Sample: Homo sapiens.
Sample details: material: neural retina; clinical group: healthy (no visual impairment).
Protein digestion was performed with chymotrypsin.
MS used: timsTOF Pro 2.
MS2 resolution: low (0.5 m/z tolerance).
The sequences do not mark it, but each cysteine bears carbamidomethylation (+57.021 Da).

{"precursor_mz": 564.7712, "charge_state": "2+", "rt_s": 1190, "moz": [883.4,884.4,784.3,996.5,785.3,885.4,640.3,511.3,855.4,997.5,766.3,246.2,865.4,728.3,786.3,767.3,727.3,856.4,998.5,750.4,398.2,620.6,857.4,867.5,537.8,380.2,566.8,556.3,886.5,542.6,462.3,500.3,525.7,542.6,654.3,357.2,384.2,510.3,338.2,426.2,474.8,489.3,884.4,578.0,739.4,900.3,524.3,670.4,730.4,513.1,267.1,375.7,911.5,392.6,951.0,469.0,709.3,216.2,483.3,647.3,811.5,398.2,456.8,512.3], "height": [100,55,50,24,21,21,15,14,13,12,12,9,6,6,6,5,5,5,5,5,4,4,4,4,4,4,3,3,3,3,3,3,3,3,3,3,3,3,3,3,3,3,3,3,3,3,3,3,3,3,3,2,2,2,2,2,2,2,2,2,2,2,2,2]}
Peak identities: y2 +IN = 246.2, y5 +SGV = 489.3, b2 +HE = 267.1, b3 +M = 398.2, b4 +I = 511.3, b5 +E = 640.3, b6 +S = 727.3, b7 +G = 784.3, b8 +V = 883.4, b9 +I = 996.5, y4-H2O = 384.2, b3-H2O = 380.2, b6-H2O = 709.3, b7-H2O = 766.3, b8-H2O = 865.4, a4 = 483.3, a8 = 855.4, b4 isotope = 512.3, b7-H2O isotope = 767.3, b7 isotope = 785.3, b8 isotope = 884.4, b9 isotope = 997.5
Possible identities: {"HEMIESGVIN": "near certain, 99%"}
Intensity explained: 71%
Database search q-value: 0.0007
Measured neutral mass: 1127.528 Da
Cleavage: one end was not made by the enzyme
Residues the ladder does not order: H1-E2